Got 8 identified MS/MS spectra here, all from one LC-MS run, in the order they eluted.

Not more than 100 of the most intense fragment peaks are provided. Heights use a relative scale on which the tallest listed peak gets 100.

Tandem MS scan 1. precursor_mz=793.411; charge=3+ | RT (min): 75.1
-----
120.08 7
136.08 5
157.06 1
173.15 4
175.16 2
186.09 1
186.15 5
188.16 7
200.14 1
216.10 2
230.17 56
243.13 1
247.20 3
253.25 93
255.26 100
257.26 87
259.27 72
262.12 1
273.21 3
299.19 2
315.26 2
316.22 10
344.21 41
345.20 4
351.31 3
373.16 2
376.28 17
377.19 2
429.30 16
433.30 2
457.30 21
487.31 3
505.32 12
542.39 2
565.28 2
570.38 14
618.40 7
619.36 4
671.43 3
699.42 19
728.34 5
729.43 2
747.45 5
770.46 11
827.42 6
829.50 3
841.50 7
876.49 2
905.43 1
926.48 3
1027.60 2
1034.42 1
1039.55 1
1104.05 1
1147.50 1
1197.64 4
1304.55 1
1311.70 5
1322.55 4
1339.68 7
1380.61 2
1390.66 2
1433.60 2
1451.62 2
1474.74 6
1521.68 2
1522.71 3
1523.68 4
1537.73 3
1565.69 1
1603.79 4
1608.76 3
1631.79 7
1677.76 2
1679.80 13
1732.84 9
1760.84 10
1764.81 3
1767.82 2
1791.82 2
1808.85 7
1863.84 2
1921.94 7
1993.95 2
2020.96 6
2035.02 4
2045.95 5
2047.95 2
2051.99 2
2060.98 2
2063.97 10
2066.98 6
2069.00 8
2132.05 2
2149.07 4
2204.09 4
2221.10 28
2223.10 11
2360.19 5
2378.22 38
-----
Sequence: [+229.1629]-VETNLRC[+45.9877]FTYEELEK[+229.1629], good, 90%
Matched peaks:
120.08 → imm(F)
136.08 → imm(Y)
230.17 → whole tag
376.28 → y1
487.31 → y2-H2O
505.32 → y2
618.40 → y3
729.43 → y4-H2O
747.45 → y4
876.49 → y5
1039.55 → y6
1339.68 → b9
2378.22 → parent

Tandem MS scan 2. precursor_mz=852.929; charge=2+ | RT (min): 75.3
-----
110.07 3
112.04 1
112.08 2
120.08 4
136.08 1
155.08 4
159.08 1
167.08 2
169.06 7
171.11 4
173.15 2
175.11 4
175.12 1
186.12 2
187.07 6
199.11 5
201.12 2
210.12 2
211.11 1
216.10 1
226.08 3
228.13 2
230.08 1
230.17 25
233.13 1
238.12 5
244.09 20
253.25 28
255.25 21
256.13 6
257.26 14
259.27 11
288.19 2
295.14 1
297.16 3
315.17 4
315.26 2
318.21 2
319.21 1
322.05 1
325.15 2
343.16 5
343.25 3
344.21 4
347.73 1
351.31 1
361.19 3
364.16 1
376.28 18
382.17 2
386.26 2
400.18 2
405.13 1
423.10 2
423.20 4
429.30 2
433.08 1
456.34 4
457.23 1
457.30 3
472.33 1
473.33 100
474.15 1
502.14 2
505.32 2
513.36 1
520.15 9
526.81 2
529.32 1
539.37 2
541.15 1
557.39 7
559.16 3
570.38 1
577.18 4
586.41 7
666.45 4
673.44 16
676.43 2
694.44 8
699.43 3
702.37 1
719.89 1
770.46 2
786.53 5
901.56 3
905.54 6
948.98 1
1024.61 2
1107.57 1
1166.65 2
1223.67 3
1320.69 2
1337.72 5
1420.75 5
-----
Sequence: [+42.0106]-SGGVGPTGC[+45.9877]DISLPK[+229.1629], good, 90%
Matched peaks:
155.08 → int GP
159.08 → a2
169.06 → b2-H2O
171.11 → int PT-CO
187.07 → b2
199.11 → int PT
201.12 → int IS
216.10 → a3
226.08 → b3-H2O
230.17 → whole tag
238.12 → int GPT-H2O
244.09 → b3
256.13 → int GPT
315.17 → a4
322.05 → int GC[+45.9877]D
325.15 → b4-H2O
343.16 → b4
376.28 → y1
382.17 → b5-H2O
400.18 → b5
405.13 → int PTGC[+45.9877]
423.10 → int TGC[+45.9877]D
473.33 → y2
520.15 → int PTGC[+45.9877]D
586.41 → y3
673.44 → y4
786.53 → y5
901.56 → y6
1107.57 → y8

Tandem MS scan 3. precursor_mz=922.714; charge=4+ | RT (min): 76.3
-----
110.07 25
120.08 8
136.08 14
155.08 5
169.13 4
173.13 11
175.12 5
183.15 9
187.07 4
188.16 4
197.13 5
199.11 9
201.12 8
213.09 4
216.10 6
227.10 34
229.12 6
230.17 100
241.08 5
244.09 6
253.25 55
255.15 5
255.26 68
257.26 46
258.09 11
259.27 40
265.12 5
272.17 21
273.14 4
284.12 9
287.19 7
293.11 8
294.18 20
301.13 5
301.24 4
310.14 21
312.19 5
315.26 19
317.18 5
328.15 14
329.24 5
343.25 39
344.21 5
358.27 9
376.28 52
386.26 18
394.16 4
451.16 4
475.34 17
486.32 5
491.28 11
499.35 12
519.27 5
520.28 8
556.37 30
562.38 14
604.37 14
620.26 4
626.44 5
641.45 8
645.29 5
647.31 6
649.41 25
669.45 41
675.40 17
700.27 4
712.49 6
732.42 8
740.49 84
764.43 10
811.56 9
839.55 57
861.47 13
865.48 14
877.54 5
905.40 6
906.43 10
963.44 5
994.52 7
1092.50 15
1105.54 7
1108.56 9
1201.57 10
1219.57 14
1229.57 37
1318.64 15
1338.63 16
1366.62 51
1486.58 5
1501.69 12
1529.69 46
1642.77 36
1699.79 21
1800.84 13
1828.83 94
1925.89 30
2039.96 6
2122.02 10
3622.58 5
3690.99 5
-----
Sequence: [+229.1629]-IPC[+45.9877]SETWHHYIGEPITVVELNETDSSVK[+229.1629], good, 90%
Matched peaks:
110.07 → imm(H)
136.08 → imm(Y)
230.17 → whole tag
284.12 → int GEP
294.18 → int PIT-H2O
312.19 → int PIT
315.26 → a1
343.25 → b1
358.27 → y1-H2O
376.28 → y1
475.34 → y2
562.38 → y3
649.41 → y4
764.43 → y5
865.48 → y6
906.43 → b6
963.44 → b14^2
994.52 → y7
1092.50 → b7
1108.56 → y8
1201.57 → a8
1229.57 → b8
1338.63 → a9
1366.62 → b9
1501.69 → a10
1529.69 → b10
1642.77 → b11
1699.79 → b12
1800.84 → a13
1828.83 → b13
1925.89 → b14
2122.02 → b16-H2O

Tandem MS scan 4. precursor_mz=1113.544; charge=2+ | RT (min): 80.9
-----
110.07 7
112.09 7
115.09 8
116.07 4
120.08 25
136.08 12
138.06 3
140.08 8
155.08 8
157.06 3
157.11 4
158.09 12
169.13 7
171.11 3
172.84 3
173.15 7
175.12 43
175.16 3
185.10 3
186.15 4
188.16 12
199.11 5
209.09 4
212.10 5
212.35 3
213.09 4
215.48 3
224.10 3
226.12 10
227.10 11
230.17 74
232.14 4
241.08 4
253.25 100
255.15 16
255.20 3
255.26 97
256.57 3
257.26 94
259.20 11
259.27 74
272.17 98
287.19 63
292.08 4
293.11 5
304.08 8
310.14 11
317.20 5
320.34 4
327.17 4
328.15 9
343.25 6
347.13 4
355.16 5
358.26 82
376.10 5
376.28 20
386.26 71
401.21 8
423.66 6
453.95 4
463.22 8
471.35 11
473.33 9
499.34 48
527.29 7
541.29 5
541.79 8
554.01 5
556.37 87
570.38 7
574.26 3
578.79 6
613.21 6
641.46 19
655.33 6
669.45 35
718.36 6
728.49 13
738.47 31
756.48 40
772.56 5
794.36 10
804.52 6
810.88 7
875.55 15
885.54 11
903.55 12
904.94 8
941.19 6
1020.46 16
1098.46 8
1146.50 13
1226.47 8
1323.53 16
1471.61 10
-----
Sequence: [+229.1629]-GVLGLSFPGC[+45.9877]PETYEEPR, good, 90%
Matched peaks:
112.09 → imm(R-NH3)
120.08 → imm(F)
136.08 → imm(Y)
155.08 → int PG
157.11 → y1-H2O
158.09 → y1-NH3
171.11 → int LG
175.12 → y1
199.11 → int PE-CO
209.09 → int PE-H2O
227.10 → int PE
230.17 → whole tag
255.15 → y2-NH3
259.20 → a1
272.17 → y2
287.19 → b1
293.11 → int YE
304.08 → int PGC[+45.9877]
310.14 → int PET-H2O
328.15 → int PET
358.26 → a2
376.10 → int C[+45.9877]PE
386.26 → b2
401.21 → y3
471.35 → a3
499.34 → b3
556.37 → b4
641.46 → a5
669.45 → b5
728.49 → a6
738.47 → b6-H2O
756.48 → b6
794.36 → y6
875.55 → a7
885.54 → b7-H2O
903.55 → b7
1020.46 → y8
1323.53 → y11

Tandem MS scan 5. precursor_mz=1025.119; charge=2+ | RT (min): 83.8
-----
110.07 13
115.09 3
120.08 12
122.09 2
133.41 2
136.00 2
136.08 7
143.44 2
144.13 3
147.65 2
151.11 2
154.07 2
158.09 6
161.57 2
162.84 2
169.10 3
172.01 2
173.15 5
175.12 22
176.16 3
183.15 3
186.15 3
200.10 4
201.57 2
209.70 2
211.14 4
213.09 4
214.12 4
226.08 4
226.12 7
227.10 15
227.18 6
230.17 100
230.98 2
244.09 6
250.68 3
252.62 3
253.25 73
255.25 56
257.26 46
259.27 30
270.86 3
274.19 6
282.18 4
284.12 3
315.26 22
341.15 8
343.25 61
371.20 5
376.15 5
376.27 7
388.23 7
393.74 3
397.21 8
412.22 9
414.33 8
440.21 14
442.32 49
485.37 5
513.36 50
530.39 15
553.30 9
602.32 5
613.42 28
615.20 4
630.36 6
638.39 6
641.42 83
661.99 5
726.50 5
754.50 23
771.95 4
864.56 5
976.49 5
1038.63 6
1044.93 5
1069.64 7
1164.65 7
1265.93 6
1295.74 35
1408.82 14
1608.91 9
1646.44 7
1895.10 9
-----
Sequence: (+229.16)-LVAQIPEGGVLLLENVR, firm, 99%
Elemental formula: C90[13C]4H162N23[15N]O26
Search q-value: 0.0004
Matched peaks:
158.09 → y1-NH3
175.12 → y1
214.12 → int GGV
226.08 → int EGG-H2O
230.17 → whole tag
244.09 → int EGG
274.19 → y2
284.12 → int PEG
315.26 → a1
341.15 → int PEGG
343.25 → b1
371.20 → y3-NH3
388.23 → y3
397.21 → int IPEG
414.33 → a2
440.21 → int PEGGV
442.32 → b2
485.37 → a3
513.36 → b3
553.30 → int PEGGVL
613.42 → a4
630.36 → y5
641.42 → b4
726.50 → a5
754.50 → b5
1069.64 → y10
1295.74 → y12
1408.82 → y13

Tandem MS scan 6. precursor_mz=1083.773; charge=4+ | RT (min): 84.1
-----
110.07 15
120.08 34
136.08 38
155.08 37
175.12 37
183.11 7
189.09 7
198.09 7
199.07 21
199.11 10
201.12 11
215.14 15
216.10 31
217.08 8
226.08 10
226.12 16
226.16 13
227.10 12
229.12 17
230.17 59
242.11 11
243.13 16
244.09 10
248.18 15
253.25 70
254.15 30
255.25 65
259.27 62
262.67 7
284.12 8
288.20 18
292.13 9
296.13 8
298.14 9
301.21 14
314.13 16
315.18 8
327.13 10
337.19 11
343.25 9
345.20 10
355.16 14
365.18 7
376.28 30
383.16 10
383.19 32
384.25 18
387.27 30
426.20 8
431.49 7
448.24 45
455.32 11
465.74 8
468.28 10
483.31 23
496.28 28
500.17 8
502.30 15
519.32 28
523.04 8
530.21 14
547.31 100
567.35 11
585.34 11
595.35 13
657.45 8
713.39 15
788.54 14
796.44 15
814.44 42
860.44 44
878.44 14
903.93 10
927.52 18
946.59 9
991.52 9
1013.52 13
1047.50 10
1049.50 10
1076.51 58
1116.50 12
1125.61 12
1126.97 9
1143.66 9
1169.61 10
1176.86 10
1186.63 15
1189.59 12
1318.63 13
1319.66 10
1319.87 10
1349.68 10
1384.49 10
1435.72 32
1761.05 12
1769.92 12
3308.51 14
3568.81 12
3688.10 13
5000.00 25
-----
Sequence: (+229.16)-AM(+15.99)VPTDSEIENTNISPGVELVESSSSYQMLTQM(+15.99)DVLR, good, 90%
Elemental formula: C179[13C]4H300N45[15N]O68S3
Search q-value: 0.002
Matched peaks:
136.08 → imm(Y)
175.12 → y1
230.17 → whole tag
242.11 → int SPG
254.15 → int PGV
288.20 → y2
296.13 → int PTD-H2O
301.21 → b1
314.13 → int PTD
383.19 → int PGVE
384.25 → b2-CH4SO
387.27 → y3
448.24 → b2
483.31 → b3-CH4SO
496.28 → int PGVEL
502.30 → y4
519.32 → a3
530.21 → int PTDSE
547.31 → b3
585.34 → y5-CH4SO
595.35 → int PGVELV
713.39 → y6-CH4SO
796.44 → b6-CH4SO
814.44 → y7-CH4SO
860.44 → b6
878.44 → y7
927.52 → y8-CH4SO
991.52 → y8
1076.51 → b8
1186.63 → y10-CH4SO
1189.59 → b9
1318.63 → b10
1349.68 → y11-CH4SO

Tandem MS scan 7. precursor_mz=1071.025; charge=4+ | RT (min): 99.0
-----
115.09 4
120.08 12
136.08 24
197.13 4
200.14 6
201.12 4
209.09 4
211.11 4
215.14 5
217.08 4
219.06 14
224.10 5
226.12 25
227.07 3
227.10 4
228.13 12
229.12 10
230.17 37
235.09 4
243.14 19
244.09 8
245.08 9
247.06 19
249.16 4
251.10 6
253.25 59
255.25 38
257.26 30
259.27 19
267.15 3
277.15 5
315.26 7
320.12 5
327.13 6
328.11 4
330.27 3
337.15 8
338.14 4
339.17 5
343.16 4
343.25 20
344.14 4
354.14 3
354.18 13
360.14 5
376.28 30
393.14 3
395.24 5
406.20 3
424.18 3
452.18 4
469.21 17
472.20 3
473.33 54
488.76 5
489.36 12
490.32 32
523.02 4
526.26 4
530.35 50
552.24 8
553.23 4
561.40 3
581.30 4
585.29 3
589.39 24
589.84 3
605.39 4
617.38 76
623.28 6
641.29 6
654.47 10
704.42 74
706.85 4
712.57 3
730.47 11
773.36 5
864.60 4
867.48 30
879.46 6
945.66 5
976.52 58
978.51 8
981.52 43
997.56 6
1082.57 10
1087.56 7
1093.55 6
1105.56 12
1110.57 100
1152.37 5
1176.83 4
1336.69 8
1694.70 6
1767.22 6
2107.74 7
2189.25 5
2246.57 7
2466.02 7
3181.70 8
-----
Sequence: [+229.1629]-LFVDYNEPQQDTAYSSYLELNLDEVEPC[+45.9877]ISGPK[+229.1629], good, 90%
Matched peaks:
120.08 → imm(F)
136.08 → imm(Y)
200.14 → int LN-CO
201.12 → int IS
209.09 → int EP-H2O
217.08 → int DT
219.06 → int PC[+45.9877]-CO
226.12 → int PQ
227.07 → int DE-H2O
227.10 → int EP
228.13 → int LN
229.12 → int LD
230.17 → whole tag
244.09 → int NE
245.08 → int DE
247.06 → int PC[+45.9877]
249.16 → int YL-CO
251.10 → int YS
277.15 → int YL
315.26 → a1
320.12 → int YSS-H2O
338.14 → int YSS
343.16 → int NLD
343.25 → b1
344.14 → int DEV
354.18 → int PQQ
360.14 → int PC[+45.9877]I
376.28 → y1
393.14 → int DYN
406.20 → int YLE
469.21 → int NEPQ
472.20 → int NLDE
473.33 → y2
488.76 → y7^2
490.32 → b2
530.35 → y3
561.40 → a3
589.39 → b3
617.38 → y4
641.29 → int PQQDTA
704.42 → b4
730.47 → y5
867.48 → b5
879.46 → y6
976.52 → y7
981.52 → b6
1082.57 → a7
1087.56 → y8-H2O
1093.55 → b7-NH3
1105.56 → y8
1110.57 → b7

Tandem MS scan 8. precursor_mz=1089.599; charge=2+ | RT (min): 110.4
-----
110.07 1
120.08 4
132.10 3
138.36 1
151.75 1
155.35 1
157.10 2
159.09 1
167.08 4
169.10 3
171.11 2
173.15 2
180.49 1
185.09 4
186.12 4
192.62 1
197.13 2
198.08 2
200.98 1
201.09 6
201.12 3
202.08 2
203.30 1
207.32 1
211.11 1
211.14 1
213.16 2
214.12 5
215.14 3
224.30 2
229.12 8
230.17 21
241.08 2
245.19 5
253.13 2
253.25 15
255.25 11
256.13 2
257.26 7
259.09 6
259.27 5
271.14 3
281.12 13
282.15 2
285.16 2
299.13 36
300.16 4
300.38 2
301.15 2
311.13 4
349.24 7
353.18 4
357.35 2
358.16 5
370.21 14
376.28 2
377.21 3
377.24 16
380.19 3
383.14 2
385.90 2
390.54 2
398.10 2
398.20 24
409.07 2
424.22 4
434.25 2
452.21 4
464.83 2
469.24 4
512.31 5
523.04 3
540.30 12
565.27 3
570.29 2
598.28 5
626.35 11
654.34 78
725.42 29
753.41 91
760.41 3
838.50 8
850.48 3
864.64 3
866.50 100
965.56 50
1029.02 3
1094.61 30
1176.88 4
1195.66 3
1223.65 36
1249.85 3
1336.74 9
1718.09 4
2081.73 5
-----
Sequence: (+229.16)-FYNVLVEELPSNVAELL, firm, 99%
Elemental formula: C99[13C]4H161N20[15N]O30
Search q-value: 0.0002
Matched peaks:
120.08 → imm(F)
132.10 → y1
157.10 → int PS-CO
167.08 → int PS-H2O
171.11 → int VA
185.09 → int PS
186.12 → int NV-CO
201.09 → int AE
201.12 → int VE-CO
202.08 → int SN
211.11 → int VE-H2O
211.14 → int LP
213.16 → int VL
214.12 → int NV
229.12 → int VE
230.17 → whole tag
241.08 → int EE-H2O
245.19 → y2
259.09 → int EE
281.12 → int PSN-H2O
282.15 → int VAE-H2O
285.16 → int NVA
299.13 → int PSN
300.16 → int VAE
301.15 → int SNV
349.24 → a1
358.16 → int VEE
377.24 → b1
398.20 → int PSNV
469.24 → int PSNVA
512.31 → a2
540.30 → b2
598.28 → int PSNVAE
626.35 → a3
654.34 → b3
725.42 → a4
753.41 → b4
838.50 → a5
866.50 → b5
965.56 → b6
1094.61 → b7
1195.66 → a8
1223.65 → b8
1336.74 → b9

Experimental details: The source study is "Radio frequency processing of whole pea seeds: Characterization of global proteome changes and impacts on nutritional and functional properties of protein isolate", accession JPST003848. The sample under study is from Lathyrus oleraceus subsp. oleraceus. Recorded for this sample: material: seed protein isolate. Proteins were digested with trypsin. The experiment used Q Exactive as its mass spectrometer.